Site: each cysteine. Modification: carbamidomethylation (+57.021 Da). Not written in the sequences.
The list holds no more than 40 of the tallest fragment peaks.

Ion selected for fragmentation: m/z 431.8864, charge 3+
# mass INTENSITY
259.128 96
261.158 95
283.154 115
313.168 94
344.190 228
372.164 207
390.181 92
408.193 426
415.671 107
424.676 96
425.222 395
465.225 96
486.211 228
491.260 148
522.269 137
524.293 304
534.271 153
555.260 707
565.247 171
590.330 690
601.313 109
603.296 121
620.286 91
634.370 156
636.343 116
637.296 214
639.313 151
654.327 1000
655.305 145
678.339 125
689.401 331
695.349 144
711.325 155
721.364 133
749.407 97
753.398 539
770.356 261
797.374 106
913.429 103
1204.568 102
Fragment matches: 372.16 b(3), 408.19 y(3)-NH3, 425.22 y(3), 486.21 b(4), 524.29 y(4), 603.30 y(10)-NH3²⁺, 678.34 y(6)-NH3, 695.35 y(6), 770.36 b(7)
Leading candidate: AYHNLGNVFMK
Estimated probability: 0.99
Molecular formula: C59H88N16O15S
Calculated mass: 1292.6336 Da
Intensity explained: 25%
Bonds covered: 5 of 10
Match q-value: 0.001
Species: Flavobacterium johnsoniae
Neutral mass: 1292.637 Da
Order not shown by the fragments: A1-H3, G6-N7, F9-K11

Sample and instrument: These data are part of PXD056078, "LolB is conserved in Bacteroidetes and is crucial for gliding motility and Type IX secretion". The specimen is from Flavobacterium johnsoniae. Peptides were produced with trypsin as the protease. Spectra were acquired on timsTOF Pro.